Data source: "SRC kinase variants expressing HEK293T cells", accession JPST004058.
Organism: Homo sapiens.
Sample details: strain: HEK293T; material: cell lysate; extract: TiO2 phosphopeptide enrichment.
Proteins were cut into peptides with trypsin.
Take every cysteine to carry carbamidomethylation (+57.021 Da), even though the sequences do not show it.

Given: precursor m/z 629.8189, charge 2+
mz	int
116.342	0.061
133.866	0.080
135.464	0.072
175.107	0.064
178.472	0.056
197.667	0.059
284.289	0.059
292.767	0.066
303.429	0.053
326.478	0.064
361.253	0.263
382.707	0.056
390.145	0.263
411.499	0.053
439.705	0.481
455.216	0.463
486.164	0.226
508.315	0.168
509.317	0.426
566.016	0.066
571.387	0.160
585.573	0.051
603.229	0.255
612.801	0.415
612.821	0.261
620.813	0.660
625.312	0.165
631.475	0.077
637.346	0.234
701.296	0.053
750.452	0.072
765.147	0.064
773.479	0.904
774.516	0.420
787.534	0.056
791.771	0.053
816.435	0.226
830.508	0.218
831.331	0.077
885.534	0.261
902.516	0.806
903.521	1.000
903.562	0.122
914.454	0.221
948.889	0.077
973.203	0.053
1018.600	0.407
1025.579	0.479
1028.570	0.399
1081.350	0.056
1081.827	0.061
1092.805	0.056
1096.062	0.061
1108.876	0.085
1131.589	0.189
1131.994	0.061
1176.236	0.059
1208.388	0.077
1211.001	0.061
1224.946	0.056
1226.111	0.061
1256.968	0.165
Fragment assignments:
773.479: y7
902.516: y8
620.813: parent-18^2
486.164: b3
508.315: y9^2
571.387: y5
Suggested sequence: Y(+79.97)IETTPLTIK
Certainty: fairly confident
PTMs: phosphorylation on Y1
Chemical formula: C55H92N11O20P
Theoretical neutral mass: 1257.6258 Da
Precursor mass error: -2.0 ppm
Matched intensity: 24%
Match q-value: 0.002
Source protein: Zinc finger protein 638 (ZNF638, Q14966)
Residues: 731-740
Taxon: Homo sapiens
Observed mass: 1257.623 Da